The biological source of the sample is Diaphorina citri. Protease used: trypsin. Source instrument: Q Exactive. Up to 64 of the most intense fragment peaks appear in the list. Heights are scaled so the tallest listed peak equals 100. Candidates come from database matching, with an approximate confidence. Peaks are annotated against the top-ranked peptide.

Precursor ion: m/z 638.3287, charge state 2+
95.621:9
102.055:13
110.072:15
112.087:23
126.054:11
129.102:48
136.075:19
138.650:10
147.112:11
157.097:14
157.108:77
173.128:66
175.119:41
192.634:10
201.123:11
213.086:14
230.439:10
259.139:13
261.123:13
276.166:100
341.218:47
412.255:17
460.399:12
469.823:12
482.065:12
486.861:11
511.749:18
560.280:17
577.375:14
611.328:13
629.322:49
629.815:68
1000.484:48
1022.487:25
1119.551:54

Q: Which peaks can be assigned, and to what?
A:
102.055 → E immonium
112.087 → R-NH3 immonium
136.075 → Y immonium
157.108 → y1-H2O+
175.119 → y1+
259.139 → y2-NH3+
261.123 → internal-PY
276.166 → y2+
511.749 → y8++
560.280 → y9++
611.328 → b5+
629.322 → prec-H2O++
629.815 → prec-NH3++
1000.484 → b8+
1022.487 → y8+
1119.551 → y9+

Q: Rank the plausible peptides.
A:
1) RPPPYPYETR	very strong